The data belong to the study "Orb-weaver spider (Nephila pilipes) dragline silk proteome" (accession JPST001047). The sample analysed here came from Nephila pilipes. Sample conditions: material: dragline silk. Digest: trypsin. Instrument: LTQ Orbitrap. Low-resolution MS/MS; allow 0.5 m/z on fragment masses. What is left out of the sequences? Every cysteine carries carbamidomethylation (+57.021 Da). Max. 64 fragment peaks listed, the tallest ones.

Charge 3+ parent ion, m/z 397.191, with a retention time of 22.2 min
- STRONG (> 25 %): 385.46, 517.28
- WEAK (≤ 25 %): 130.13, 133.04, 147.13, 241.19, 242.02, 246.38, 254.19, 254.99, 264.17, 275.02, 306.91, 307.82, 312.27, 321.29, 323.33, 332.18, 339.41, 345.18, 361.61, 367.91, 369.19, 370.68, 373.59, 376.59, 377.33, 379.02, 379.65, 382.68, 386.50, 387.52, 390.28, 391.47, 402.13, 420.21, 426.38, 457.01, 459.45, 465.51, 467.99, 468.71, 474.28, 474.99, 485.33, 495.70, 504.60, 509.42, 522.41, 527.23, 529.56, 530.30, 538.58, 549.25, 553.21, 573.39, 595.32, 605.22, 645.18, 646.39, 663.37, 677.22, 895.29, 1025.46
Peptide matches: {"RPDGTNECIK": "confident"}
PTMs: only the fixed ones
Molecular formula: C47H80N16O18S
Theoretical neutral mass: 1188.5557 Da
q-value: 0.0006
Protein match: Uncharacterized protein (NPIL_96521, A0A8X6PUR8)
Organism: Nephila pilipes
Residues the ladder does not order: G4-T5, C8-I9
Fragment ions: b7^2 = 385.46, y9^2 = 517.28, y4^2 = 275.02, b7-H2O^2 = 376.59, y3 = 420.21, b9^2 = 522.41, y1 = 147.13, y5 = 663.37, b9-H2O = 1025.46, y5^2 = 332.18, b5^2 = 264.17, y4 = 549.25, b5 = 527.23, b2 = 254.19, b6^2 = 321.29, b3 = 369.19, y1-NH3 = 130.13